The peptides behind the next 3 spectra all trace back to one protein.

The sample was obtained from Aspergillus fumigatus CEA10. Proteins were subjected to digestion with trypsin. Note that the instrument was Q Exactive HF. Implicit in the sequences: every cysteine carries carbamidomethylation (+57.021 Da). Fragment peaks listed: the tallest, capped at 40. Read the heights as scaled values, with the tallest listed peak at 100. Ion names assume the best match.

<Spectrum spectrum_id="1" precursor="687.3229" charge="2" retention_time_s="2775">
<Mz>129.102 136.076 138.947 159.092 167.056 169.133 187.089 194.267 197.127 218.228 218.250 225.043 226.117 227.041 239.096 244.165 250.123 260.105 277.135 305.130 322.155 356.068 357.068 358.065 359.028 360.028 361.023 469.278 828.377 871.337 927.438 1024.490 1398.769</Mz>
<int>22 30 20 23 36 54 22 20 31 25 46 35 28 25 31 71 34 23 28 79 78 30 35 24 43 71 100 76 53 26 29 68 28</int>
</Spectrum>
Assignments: y(1)-18 129.102; immonium Y 136.076; immonium W 159.092; y(2) 244.165; a(2) 322.155; y(4) 469.278; y(7) 828.377; y(8) 927.438; y(9) 1024.490
Possible peptides:
1) WYPVDDEPQPK - very high, 99%

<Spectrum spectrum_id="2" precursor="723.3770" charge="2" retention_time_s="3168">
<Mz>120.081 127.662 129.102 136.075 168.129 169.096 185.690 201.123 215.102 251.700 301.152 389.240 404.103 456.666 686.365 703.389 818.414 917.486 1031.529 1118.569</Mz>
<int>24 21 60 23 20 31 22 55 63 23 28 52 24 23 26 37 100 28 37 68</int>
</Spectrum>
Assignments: y(1)-18 129.102; int(IS) 201.123; b(2) 215.102; y(3) 389.240; y(6)-17 686.365; y(6) 703.389; y(7) 818.414; y(8) 917.486; y(9) 1031.529; y(10) 1118.569
Possible peptides:
1) VDISNVDQSVLEK - very high, 99%

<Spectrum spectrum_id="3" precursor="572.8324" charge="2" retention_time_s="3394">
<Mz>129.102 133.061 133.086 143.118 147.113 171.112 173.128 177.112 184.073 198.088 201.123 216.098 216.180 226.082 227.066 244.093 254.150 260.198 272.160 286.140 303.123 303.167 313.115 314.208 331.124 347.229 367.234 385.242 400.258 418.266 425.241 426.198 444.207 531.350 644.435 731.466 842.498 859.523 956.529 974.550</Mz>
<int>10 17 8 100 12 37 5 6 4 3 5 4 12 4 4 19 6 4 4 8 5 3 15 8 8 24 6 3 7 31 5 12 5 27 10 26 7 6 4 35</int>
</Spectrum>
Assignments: y(1)-18 129.102; a(2) 143.118; y(1) 147.113; b(2) 171.112; int(SI-28) 173.128; int(QS-18) 198.088; int(SI) 201.123; int(QS) 216.098; int(DQ) 244.093; int(LAS-18) 254.150; y(2) 260.198; int(LAS) 272.160; b(3) 286.140; int(DQS-18) 313.115; y(6)-17(2+) 314.208; int(DQS) 331.124; y(3) 347.229; int(SILA) 385.242; y(4)-18 400.258; y(4) 418.266; int(DQSI) 444.207; y(5) 531.350; y(6) 644.435; y(7) 731.466; y(8)-17 842.498; y(8) 859.523; y(9) 974.550
Possible peptides:
1) AVDQSILASIK - very high, 99%

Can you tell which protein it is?
60S ribosomal protein L6 (KXV57_005054, A0A229Y2F3).

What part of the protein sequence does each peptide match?
WYPVDDEPQPK (27-37), VDISNVDQSVLEK (109-121), AVDQSILASIK (164-174).

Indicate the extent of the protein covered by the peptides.
They account for 35 of the protein's 200 residues (18%).